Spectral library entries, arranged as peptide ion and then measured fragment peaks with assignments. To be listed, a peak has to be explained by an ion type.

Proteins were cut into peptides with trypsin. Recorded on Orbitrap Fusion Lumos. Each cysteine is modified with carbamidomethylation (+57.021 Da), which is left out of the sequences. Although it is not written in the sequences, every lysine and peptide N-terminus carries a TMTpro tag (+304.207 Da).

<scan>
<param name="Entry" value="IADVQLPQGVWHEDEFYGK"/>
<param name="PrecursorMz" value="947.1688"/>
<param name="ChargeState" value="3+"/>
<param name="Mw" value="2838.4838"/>
<mz>283.139 305.213 418.300 451.321 508.343 604.359 664.825 671.405 703.432 818.472 831.489 930.488 944.570 1062.547 1169.684 1191.582 1328.636 1514.715</mz>
<i>188 144 273 501 373 559 243 206 351 205 1000 255 697 171 154 250 159 139</i>
<annotation>"int. PQG" "intact tag" "b1" "y1" "y2" "b3" "y8++" "y3" "b4" "y4" "b5" "y5-NH3" "b6" "y6" "b8" "y7" "y8" "y9"</annotation>
</scan>
Confidence: 99%

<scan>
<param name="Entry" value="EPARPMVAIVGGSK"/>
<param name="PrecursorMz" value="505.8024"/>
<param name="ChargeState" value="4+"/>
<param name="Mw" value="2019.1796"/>
<mz>157.098 260.674 269.679 289.185 305.214 317.696 379.727 419.741 434.257 451.320 493.773 538.352 543.308 578.826 595.372 634.384 635.368 652.395 684.903 713.413 741.423 741.922 751.463 1128.650 1156.646</mz>
<i>13 43 62 71 27 66 22 22 38 247 60 82 187 1000 117 65 592 309 50 40 17 30 27 14 69</i>
<annotation>"int. VG" "y2-H2O++" "y2++" "y3-H2O++" "intact tag" "y4-H2O++" "b4++" "b5-NH3++" "b1" "y1" "b6++" "y2" "b7++" "b8++" "y3" "y4-H2O" "b9++" "y4" "b10++" "b11++" "b4-NH3" "b12++" "y5" "a8" "b8"</annotation>
</scan>
Confidence: 99%